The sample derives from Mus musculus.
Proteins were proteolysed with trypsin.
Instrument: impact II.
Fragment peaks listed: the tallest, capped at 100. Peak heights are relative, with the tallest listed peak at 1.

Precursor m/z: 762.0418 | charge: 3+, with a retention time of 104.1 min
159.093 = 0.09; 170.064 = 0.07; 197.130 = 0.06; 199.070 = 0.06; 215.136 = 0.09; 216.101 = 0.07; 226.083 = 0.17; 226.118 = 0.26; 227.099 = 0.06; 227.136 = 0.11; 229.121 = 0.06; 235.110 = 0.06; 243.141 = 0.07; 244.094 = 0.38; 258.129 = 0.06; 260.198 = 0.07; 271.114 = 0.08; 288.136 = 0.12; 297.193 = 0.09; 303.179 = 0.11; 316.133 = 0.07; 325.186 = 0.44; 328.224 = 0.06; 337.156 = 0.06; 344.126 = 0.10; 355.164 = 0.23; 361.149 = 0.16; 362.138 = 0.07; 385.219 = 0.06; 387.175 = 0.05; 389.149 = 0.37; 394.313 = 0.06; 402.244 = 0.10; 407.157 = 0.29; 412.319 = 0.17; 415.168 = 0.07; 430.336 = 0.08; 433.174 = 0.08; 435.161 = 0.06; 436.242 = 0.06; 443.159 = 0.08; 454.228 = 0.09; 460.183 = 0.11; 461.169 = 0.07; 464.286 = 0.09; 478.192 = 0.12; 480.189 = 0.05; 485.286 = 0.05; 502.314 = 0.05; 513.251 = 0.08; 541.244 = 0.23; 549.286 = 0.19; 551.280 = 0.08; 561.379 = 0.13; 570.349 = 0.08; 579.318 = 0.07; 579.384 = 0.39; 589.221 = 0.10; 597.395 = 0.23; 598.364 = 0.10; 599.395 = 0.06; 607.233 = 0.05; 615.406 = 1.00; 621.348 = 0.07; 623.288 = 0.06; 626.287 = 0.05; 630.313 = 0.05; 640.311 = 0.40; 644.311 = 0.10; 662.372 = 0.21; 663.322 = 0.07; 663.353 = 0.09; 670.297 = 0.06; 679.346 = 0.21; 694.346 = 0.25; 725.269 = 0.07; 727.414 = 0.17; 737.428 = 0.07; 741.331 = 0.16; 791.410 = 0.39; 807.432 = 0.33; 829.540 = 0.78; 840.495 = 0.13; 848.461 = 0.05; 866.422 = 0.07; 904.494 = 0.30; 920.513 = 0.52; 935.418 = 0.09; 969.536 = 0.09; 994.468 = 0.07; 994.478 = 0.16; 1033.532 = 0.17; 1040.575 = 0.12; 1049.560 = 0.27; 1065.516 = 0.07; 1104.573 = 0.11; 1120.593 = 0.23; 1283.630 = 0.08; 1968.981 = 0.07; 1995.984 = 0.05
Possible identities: {"WEPQVPEQWAELELM(ox)VQR": "99%"}
Modified residues: oxidation on M15 | Elemental formula: C103H154N26O31S | Error: +1.8 ppm | Protein match: Laminin subunit beta-2 (Lamb2, Q61292) | Observed mass: 2283.104 Da | Residues whose order the peaks leave open: W1-E2, P3-Q4, P6-Q8, Q17-R18
Assignments: imm(W) (159.09); a2 (288.14); y2 (303.18); b2 (316.13); y3-17 (385.22); y3 (402.24); y4-64 (485.29); a4 (513.25); b4 (541.24); y4 (549.29); b5-17 (623.29); b5 (640.31); y5 (662.37); y6-64 (727.41); y6 (791.41); y7-64 (840.50); y7 (904.49); y8-64 (969.54); b8 (994.47); y8 (1033.53); y9-64 (1040.58); y9 (1104.57); y16 (1968.98)